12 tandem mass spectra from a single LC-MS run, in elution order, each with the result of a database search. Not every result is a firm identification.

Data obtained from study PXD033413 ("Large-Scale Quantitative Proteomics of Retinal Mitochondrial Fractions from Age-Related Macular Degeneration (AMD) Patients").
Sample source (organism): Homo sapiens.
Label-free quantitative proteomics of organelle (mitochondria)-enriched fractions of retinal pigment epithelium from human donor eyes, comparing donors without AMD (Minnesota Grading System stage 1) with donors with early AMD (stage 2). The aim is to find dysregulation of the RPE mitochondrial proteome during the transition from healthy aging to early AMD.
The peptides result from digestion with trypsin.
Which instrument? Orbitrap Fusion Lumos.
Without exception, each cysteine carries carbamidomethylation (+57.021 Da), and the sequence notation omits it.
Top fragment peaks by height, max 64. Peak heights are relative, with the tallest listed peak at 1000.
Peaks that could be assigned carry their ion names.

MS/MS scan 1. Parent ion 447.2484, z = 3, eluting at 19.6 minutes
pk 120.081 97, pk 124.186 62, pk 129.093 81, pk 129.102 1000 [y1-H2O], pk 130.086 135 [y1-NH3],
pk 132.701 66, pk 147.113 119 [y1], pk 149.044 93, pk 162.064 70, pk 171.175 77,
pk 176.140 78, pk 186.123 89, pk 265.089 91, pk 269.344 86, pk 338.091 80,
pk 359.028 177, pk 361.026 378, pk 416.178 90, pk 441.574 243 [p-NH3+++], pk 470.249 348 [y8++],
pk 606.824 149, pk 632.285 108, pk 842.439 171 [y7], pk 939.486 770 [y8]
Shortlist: {"KSGKPPLQNNEK": "90%"}

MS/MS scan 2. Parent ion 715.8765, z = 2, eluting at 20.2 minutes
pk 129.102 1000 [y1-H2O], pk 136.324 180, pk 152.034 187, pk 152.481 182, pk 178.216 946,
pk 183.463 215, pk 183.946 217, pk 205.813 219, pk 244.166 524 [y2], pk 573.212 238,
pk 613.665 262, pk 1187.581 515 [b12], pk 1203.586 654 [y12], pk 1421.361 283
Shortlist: {"KVSSAEGAAKEEPK": "60%"}

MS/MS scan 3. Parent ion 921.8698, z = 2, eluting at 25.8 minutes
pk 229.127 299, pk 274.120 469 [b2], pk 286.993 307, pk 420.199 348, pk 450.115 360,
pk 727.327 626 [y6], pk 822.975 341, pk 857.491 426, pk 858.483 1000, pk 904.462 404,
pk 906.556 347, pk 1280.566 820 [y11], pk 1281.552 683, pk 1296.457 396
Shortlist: {"ICECPDGFHGPHCEK": "60%"}

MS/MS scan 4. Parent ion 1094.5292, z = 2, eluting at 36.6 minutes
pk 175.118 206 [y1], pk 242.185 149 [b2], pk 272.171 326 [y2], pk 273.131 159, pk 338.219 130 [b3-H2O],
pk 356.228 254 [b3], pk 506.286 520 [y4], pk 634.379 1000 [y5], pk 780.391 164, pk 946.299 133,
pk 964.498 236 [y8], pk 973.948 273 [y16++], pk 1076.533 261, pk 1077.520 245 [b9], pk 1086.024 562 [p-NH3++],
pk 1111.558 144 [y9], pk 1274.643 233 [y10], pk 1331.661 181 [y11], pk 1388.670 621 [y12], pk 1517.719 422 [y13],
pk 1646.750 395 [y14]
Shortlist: {"LKNWEEGGYFNTDKPHPR": "99%"}

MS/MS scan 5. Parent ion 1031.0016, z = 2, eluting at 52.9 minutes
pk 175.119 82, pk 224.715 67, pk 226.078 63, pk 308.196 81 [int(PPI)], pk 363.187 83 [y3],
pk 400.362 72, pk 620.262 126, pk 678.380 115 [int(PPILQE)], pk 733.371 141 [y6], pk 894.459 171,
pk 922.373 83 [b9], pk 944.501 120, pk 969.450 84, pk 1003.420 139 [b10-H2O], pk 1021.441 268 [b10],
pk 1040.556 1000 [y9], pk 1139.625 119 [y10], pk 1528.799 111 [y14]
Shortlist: {"SDSDKSSSQVPPILQETDK": "90%"}

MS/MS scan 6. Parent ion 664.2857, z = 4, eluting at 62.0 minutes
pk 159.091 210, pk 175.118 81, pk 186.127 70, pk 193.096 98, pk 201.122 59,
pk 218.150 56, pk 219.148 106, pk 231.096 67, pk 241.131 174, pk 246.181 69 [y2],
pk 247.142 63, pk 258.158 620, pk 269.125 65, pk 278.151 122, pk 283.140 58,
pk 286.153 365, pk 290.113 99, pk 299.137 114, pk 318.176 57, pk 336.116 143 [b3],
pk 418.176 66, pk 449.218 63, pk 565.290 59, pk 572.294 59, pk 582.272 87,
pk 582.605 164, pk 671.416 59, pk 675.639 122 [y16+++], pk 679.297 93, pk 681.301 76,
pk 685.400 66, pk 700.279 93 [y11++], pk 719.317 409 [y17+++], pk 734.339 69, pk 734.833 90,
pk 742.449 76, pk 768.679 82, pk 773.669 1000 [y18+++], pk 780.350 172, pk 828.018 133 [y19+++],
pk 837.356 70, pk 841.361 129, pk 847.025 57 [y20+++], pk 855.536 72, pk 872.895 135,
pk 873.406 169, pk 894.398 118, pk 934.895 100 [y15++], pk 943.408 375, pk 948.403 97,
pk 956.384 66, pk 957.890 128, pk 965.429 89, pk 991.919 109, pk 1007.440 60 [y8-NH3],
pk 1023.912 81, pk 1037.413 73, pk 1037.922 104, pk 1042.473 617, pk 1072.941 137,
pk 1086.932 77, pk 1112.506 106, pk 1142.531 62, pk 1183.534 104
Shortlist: {"DGYYMRPCVLTNCRDDMTCVK": "90%"}

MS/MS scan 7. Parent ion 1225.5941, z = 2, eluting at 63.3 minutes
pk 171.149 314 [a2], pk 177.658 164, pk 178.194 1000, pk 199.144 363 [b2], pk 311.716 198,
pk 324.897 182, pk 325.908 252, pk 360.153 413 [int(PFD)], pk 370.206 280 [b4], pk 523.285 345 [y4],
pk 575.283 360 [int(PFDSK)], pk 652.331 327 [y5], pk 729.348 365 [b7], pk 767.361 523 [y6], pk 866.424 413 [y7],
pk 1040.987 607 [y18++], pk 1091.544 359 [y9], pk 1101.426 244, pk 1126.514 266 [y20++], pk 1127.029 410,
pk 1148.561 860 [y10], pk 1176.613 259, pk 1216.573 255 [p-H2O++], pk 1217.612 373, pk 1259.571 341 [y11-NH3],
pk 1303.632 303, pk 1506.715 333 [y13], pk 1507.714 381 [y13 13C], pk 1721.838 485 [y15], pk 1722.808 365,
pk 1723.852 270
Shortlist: {"VVGNPFDSKTEQGPQVDETQFK": "90%"}

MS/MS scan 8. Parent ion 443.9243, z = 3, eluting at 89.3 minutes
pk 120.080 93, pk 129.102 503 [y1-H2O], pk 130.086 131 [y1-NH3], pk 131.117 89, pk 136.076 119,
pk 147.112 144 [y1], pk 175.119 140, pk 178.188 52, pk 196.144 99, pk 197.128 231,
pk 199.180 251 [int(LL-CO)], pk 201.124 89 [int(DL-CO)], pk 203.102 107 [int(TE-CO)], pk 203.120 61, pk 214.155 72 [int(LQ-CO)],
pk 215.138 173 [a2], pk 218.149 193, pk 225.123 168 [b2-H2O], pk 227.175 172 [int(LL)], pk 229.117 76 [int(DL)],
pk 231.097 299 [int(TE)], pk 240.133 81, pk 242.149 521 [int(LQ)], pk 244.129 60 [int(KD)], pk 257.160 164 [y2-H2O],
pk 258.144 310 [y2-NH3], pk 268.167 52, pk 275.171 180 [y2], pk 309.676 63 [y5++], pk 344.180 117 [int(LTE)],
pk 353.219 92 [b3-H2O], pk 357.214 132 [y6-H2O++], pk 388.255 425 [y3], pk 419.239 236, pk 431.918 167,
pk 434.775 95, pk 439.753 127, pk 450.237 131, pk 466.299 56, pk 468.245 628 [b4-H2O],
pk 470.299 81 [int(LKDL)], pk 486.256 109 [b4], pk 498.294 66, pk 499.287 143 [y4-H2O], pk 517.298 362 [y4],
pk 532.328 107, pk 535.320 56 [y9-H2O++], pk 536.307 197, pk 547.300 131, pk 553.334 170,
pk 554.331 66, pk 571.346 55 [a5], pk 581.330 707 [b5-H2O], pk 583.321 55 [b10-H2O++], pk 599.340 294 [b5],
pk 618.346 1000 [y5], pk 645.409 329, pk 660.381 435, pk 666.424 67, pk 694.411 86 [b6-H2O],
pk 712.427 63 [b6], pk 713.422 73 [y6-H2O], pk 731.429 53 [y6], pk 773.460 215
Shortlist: {"ELKDLLTELQK": "99%"}

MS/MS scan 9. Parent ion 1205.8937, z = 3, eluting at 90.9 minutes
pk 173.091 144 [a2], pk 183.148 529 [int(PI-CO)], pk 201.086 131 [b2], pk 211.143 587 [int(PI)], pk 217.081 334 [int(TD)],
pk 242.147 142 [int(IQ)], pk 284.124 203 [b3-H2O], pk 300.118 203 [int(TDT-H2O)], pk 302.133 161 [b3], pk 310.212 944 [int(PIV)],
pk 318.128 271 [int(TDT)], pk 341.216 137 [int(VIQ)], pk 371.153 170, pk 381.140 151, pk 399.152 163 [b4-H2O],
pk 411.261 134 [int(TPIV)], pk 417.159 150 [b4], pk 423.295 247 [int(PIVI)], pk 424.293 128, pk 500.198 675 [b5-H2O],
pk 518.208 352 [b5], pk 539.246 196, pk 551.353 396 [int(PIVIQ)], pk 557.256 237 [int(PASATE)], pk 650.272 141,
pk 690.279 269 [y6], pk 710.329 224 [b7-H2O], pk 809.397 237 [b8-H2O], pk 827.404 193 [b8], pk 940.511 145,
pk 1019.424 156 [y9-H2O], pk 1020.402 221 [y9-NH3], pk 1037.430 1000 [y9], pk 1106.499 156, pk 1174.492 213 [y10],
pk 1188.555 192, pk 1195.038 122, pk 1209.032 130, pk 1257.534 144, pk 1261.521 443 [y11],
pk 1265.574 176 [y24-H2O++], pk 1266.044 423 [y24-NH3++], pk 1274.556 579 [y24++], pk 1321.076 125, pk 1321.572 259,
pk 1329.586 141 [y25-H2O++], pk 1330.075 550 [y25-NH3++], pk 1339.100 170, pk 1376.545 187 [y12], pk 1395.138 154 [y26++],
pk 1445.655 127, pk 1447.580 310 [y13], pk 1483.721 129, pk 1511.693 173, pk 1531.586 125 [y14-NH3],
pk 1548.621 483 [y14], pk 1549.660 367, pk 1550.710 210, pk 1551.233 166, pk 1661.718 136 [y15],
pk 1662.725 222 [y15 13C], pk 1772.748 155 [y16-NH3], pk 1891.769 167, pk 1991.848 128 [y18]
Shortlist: {"EATDTPIVIQPASATETTQLTADSHPSYHTDGFN": "90%"}

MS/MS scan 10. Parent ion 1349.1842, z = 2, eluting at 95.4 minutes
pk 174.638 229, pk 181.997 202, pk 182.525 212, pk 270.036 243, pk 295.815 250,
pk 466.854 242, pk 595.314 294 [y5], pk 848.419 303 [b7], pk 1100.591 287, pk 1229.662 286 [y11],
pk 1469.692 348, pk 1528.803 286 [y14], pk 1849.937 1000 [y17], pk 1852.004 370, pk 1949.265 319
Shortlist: {"LQYSQDIPSHLADEHALIASYVAR": "60%"}

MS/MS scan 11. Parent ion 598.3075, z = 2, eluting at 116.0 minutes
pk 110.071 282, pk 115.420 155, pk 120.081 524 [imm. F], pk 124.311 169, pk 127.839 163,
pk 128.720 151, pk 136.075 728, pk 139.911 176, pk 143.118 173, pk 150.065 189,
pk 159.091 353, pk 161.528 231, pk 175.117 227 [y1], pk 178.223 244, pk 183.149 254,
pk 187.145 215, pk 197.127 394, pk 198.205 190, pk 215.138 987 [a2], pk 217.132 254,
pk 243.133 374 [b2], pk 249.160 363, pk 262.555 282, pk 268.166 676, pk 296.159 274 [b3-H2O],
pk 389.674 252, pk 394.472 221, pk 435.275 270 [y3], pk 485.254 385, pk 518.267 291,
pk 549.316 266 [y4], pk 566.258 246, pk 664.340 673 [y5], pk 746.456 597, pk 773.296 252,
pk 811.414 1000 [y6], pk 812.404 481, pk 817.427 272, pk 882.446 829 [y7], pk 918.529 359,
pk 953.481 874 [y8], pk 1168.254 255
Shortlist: {"ELAAFDNLFR": "99%"}

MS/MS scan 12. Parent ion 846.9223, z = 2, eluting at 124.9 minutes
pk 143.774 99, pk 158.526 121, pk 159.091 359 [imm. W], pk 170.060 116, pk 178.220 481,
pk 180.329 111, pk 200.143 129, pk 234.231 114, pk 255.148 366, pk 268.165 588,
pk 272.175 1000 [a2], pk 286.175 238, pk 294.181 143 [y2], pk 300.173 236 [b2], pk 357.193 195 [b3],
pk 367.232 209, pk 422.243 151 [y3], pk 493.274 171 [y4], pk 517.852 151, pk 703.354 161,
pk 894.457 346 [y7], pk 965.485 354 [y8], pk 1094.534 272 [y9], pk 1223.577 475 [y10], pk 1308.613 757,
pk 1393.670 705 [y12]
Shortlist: {"WLGLEEACQLAQFK": "99%"}